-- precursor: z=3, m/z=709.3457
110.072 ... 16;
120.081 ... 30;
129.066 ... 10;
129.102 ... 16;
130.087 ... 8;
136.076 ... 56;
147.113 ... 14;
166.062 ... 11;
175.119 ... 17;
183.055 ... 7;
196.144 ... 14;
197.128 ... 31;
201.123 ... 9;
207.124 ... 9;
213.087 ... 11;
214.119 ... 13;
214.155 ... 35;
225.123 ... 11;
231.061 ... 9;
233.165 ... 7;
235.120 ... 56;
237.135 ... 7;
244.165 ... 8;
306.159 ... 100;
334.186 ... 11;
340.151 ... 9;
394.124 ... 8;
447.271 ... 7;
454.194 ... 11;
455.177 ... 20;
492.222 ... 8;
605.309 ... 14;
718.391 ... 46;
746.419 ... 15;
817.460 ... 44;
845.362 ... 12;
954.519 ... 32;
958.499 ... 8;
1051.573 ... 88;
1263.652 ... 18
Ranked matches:
1) QIDDYLDPDPHVLLADMR (secure)
Matched intensity: 77%
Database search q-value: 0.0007
Neutral mass: 2125.015 Da
Ion assignments:
* 175.12 = y1
* 306.16 = y2
* 492.22 = y4
* 605.31 = y5
* 718.39 = y6
* 817.46 = y7
* 954.52 = y8
* 1051.57 = y9
* 1263.65 = y11
* 225.12 = b2-NH3
* 340.15 = b3-NH3
* 454.19 = b4-H2O
* 455.18 = b4-NH3
* 845.36 = b7-H2O
* 214.16 = a2
* 207.12 = int(PH-CO)
* 213.09 = int(DP)
* 231.06 = int(DD)
* 235.12 = int(PH)
* 237.14 = int(HV)
* 334.19 = int(PHV)
* 394.12 = int(DDY)
* 447.27 = int(PHVL)
* 110.07 = immonium H
* 136.08 = immonium Y

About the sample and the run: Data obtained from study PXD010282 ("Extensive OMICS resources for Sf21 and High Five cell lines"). Species listed for the study: Spodoptera frugiperda and Trichoplusia ni. Sample conditions: strain: Sf21; material: cells; extract: tryptic peptides, high pH reversed-phase prefractionated; method: MaxQuant Andromeda peak list, HCD FTMS. The proteins underwent trypsin digestion. The software merged each recognised isotope cluster into one peak at charge 1.